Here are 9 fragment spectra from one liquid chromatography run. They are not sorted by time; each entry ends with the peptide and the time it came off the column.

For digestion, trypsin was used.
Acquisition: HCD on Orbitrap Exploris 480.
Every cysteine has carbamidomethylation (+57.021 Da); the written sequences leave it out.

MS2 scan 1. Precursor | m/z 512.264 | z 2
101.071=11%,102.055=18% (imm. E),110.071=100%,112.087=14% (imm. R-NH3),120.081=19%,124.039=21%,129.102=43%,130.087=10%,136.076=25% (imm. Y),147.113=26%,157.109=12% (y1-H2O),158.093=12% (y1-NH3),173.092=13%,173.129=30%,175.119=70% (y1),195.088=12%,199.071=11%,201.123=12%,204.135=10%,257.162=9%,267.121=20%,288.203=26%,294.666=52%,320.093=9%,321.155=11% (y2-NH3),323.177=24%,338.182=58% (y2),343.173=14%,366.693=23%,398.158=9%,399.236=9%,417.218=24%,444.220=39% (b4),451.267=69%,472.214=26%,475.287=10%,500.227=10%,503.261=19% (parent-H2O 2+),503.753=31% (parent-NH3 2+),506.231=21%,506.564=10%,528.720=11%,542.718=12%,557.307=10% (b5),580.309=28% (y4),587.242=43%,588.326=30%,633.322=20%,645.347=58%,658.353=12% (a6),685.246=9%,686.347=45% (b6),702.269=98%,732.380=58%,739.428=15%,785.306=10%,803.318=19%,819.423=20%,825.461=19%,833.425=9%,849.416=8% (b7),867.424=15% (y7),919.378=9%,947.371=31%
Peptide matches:
1) RTADIEYR | 99%
Likely co-fragmented peptide: RGEEDDTSGHYLR (3+), giving 288.203 = y2, 343.173 = b3, 451.267 = y3, 472.214 = b4, 587.242 = b5, 588.326 = y4, 645.347 = y5, 702.269 = b6, 732.380 = y6, 803.318 = b7, 833.425 = y7, 947.371 = b9
RT: 13.7 min

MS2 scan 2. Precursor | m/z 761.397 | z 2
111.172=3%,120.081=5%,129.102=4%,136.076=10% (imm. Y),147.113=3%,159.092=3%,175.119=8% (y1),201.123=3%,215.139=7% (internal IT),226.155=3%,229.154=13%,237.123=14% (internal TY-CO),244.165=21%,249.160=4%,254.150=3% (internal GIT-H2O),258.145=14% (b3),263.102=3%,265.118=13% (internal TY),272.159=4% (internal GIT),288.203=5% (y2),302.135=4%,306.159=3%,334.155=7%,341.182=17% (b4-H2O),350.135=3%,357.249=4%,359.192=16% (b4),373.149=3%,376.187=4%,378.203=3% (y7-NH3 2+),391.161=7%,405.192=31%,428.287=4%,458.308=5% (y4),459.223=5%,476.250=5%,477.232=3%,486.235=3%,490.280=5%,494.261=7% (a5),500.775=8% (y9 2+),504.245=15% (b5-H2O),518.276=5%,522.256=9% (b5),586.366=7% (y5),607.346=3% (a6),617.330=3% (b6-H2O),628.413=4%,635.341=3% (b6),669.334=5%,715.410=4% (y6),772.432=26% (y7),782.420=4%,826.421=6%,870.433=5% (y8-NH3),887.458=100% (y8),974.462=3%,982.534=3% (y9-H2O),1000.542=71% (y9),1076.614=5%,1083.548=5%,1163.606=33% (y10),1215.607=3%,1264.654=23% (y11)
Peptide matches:
1) SGITYLDGEQGILR | 99%
RT: 41.5 min

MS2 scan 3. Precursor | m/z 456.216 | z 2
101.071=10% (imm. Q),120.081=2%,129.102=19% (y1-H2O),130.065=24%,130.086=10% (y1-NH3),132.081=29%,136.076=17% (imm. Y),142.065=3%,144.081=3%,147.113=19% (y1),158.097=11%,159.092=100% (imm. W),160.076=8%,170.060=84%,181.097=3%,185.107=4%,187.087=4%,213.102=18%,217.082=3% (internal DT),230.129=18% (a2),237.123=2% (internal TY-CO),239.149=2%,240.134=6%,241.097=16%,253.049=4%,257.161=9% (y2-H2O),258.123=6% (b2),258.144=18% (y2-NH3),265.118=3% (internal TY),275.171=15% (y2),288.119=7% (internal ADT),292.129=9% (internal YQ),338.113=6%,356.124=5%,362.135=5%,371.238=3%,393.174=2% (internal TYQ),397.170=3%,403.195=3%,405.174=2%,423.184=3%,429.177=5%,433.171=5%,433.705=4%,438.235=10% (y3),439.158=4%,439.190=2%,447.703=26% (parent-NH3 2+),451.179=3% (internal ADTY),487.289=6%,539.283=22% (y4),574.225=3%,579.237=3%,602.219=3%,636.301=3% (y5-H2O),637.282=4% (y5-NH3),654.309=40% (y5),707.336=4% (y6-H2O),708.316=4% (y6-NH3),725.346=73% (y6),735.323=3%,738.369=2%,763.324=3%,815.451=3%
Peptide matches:
1) WADTYQK | 99%
RT: 17.9 min

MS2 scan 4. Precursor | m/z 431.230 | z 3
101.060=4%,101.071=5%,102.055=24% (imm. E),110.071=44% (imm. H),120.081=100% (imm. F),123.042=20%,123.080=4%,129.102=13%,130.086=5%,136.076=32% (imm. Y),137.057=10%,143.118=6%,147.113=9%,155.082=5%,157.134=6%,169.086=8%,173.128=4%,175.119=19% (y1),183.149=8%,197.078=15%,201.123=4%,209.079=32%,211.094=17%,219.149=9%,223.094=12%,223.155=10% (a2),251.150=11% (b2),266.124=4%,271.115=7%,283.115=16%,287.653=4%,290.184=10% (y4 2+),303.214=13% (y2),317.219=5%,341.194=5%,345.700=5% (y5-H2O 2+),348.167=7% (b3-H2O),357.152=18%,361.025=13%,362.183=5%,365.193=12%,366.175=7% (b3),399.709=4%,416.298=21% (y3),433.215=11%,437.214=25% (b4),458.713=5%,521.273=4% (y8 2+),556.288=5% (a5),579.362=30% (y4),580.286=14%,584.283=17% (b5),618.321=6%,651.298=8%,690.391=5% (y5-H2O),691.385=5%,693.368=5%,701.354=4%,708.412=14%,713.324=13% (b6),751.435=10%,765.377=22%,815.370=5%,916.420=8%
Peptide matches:
1) HLDAFEYLKR | 99%
RT: 36.4 min

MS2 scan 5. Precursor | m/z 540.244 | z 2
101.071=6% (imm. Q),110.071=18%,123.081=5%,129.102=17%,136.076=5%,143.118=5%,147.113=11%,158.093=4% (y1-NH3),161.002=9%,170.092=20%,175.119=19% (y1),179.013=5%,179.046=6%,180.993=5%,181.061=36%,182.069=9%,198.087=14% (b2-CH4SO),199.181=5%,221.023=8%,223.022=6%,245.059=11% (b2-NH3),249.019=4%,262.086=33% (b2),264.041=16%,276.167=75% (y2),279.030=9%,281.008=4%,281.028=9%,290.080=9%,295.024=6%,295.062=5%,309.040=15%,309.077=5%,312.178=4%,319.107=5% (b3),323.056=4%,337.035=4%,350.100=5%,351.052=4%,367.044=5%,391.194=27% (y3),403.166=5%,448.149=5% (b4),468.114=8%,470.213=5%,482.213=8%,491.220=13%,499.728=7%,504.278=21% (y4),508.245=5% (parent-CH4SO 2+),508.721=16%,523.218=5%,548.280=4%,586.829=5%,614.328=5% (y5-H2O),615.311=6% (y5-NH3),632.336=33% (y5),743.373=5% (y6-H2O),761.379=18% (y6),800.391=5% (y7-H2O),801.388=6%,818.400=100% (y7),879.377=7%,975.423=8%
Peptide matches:
1) NM(+15.99)GEQIDTR | 99%
RT: 10.0 min

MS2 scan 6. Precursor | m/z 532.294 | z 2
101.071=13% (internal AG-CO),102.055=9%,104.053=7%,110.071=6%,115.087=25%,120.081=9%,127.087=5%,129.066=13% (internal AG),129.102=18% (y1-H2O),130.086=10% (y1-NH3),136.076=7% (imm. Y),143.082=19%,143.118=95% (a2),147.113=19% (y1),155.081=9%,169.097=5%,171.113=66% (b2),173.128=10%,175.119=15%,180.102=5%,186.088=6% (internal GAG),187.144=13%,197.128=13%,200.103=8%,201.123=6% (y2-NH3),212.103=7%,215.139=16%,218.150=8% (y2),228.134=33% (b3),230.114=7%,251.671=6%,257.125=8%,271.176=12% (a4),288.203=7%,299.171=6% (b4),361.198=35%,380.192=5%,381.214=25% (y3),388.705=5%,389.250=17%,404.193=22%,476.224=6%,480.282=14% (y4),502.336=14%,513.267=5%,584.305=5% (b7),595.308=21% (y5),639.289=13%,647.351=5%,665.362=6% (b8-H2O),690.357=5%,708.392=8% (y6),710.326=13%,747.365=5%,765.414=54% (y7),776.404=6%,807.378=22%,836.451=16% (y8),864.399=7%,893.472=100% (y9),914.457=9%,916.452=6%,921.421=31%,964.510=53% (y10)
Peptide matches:
1) VAGAGLDVYAK | 99%
Likely co-fragmented peptide: AAGGPAYDWR (2+), giving 143.082 = b2, 175.119 = y1, 200.103 = b3, 257.125 = b4, 361.198 = y2, 476.224 = y3, 639.289 = y4, 710.326 = y5, 807.378 = y6, 864.399 = y7, 921.421 = y8
RT: 28.1 min

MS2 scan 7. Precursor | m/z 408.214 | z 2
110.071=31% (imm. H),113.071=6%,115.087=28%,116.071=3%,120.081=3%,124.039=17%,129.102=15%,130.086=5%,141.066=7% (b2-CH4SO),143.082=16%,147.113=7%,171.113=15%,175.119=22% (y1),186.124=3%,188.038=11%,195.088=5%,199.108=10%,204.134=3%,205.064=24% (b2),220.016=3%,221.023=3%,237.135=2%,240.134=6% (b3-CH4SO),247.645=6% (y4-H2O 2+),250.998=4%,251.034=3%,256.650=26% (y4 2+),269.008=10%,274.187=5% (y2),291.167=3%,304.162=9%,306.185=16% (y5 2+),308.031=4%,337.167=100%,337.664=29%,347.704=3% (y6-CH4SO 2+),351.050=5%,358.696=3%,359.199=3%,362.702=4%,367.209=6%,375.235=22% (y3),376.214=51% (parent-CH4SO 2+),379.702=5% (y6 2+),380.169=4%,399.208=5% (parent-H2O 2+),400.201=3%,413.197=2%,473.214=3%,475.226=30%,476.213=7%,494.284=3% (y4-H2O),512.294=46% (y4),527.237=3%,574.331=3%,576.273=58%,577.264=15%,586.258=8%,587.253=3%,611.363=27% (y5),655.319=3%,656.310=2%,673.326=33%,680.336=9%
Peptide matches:
1) GM(+15.99)VHTVR | 99%
Likely co-fragmented peptide: HGGGAFSGK (2+), giving 147.113 = y1, 195.088 = b2, 204.134 = y2, 291.167 = y3, 380.169 = b5, 527.237 = b6, 680.336 = y8
RT: 4.3 min

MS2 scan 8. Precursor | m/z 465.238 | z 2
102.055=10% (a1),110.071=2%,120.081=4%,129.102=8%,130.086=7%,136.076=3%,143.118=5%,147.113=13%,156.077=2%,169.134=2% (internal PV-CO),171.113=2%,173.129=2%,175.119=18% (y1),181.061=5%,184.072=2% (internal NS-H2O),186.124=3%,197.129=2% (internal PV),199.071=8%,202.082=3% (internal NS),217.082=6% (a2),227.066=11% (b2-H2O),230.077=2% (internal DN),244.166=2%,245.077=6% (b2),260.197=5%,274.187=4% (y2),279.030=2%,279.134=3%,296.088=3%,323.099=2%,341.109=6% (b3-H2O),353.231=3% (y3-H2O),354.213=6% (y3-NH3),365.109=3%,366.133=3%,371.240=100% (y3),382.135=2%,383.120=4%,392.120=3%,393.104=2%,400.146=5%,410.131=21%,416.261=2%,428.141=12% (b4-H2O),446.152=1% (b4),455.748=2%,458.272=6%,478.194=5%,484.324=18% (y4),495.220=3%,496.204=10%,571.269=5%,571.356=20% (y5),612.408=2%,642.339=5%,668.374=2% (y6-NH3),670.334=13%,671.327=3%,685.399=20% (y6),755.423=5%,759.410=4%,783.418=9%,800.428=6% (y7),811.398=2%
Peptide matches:
1) EDNSLPVR | 99%
RT: 17.9 min

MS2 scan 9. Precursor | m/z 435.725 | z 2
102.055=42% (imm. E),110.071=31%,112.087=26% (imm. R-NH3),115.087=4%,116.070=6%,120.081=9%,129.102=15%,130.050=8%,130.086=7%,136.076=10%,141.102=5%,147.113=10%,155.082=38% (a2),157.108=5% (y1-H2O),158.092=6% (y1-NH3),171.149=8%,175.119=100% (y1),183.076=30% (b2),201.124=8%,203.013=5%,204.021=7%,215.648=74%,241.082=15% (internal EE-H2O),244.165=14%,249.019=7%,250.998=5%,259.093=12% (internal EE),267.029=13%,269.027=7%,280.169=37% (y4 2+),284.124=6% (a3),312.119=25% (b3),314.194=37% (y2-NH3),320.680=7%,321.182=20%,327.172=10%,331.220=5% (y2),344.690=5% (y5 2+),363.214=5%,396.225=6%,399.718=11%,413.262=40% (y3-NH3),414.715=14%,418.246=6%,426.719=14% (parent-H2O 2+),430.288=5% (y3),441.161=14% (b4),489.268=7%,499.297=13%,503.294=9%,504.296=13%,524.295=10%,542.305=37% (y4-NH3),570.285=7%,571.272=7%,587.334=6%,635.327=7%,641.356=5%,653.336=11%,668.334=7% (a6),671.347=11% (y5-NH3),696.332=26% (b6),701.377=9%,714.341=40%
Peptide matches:
1) (-17.03)-QAEEVRR | 99%
RT: 10.1 min